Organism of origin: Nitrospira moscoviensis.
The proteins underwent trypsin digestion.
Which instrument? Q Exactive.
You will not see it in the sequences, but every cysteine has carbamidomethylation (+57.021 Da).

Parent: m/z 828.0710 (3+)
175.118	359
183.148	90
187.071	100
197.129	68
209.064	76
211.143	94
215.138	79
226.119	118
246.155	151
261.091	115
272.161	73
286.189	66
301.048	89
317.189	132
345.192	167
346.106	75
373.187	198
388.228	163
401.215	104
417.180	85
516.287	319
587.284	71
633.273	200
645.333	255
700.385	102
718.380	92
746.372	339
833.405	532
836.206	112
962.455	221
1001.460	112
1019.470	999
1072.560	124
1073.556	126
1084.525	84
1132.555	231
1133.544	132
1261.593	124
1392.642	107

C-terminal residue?
Residue: arginine (R).

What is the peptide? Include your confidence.
LGLWTFPAGFMEIGESTEQAAAR
Confidence in the match: 0.99

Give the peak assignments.
y1 (175.118), y2 (246.155), y3 (317.189), y4 (388.228), y5 (516.287), y6 (645.333), y7 (746.372), y8 (833.405), y9 (962.455), y10 (1019.470), y11 (1132.555), y12 (1261.593), y13 (1392.642), b6 (718.380), y10-18 (1001.460), b6-18 (700.385), b10-18 (1072.560), internal GE (187.071), internal PAG (226.119), internal ME (261.091), internal FPAG (373.187), internal LWT (401.215), b10-18 isotope (1073.556)